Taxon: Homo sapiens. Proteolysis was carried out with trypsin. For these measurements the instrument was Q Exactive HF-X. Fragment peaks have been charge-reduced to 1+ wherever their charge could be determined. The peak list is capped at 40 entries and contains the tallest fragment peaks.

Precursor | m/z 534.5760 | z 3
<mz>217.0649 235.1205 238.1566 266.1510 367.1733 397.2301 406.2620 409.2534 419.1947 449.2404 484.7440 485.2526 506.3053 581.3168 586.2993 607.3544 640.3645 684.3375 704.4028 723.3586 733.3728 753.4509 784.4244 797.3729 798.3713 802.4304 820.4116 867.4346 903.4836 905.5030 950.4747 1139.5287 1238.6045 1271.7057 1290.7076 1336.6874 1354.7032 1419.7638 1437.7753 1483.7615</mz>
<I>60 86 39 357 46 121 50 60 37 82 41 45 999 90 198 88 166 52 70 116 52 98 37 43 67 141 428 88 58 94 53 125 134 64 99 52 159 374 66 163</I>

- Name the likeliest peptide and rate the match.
  S[+79.9663]PVVGFDPHHHMR[+6.0201] (0.99)

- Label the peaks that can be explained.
  266.1510 (b(3)-H3PO4); 419.1947 (internal-VGFD); 449.2404 (y(3)); 586.2993 (y(4)); 684.3375 (b(7)-H3PO4); 723.3586 (y(5)); 820.4116 (y(6)); 1139.5287 (y(9)); 1238.6045 (y(10))

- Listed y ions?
  y3, y4, y5, y6, y9 and y10.